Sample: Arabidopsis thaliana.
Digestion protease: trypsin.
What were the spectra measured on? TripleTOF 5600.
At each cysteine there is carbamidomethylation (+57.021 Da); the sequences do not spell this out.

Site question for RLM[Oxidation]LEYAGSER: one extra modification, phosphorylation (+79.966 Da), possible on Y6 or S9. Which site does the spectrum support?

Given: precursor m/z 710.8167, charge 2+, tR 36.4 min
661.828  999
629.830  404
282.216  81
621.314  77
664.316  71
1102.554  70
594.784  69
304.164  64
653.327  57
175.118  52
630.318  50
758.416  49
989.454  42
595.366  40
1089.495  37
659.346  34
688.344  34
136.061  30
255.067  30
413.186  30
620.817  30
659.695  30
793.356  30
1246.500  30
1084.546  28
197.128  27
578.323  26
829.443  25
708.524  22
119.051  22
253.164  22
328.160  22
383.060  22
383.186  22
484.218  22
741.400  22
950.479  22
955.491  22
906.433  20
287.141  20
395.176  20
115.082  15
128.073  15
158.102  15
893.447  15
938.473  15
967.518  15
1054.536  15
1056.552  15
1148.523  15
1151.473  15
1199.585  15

The site is S9, and the peptide is written RLM[Oxidation]LEYAGS[Phospho]ER. b7 at 893.447 and b8 at 950.479: consistent with S9, not with Y6.

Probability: 0.99
Fragment matches:
ion	m/z
y1	175.118
b2-17	253.164
y2-17	287.141
y2	304.164
b5	659.346
parent-98^2	661.828
y6-98	664.316
b6-64	758.416
y7-98	793.356
b7	893.447
y8-98	906.433
b8	950.479
b10-98	1148.523
b10	1246.500